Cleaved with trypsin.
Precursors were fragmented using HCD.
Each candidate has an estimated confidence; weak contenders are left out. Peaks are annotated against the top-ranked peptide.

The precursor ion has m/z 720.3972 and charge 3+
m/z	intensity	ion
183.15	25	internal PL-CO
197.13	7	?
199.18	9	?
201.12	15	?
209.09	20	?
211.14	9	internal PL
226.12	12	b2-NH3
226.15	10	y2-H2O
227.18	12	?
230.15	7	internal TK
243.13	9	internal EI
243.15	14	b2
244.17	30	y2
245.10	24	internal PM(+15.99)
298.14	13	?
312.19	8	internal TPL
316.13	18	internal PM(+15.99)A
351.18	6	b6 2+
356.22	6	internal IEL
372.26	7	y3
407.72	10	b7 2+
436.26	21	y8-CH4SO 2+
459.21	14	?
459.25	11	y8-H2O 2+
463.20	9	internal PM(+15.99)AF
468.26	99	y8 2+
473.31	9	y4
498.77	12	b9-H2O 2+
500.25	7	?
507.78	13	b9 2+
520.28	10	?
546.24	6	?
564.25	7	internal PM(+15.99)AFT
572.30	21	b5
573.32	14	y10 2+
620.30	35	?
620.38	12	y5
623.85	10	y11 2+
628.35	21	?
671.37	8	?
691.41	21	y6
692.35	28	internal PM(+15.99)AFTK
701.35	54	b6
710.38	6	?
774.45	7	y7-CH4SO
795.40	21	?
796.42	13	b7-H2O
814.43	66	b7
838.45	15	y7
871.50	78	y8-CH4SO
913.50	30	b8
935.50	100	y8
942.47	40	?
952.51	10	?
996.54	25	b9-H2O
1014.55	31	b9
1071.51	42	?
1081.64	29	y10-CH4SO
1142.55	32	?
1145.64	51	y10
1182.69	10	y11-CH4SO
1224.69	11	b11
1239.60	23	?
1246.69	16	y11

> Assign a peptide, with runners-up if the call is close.
NKSEIELVTPLPM(+15.99)AFTKPK, probability 99%
Looks chimeric with: LSPAEFSQELYR (2+, m/z 720.36): b2 201.12, y6 795.40, y7 942.47, y8 1071.51, y9 1142.55, y10 1239.60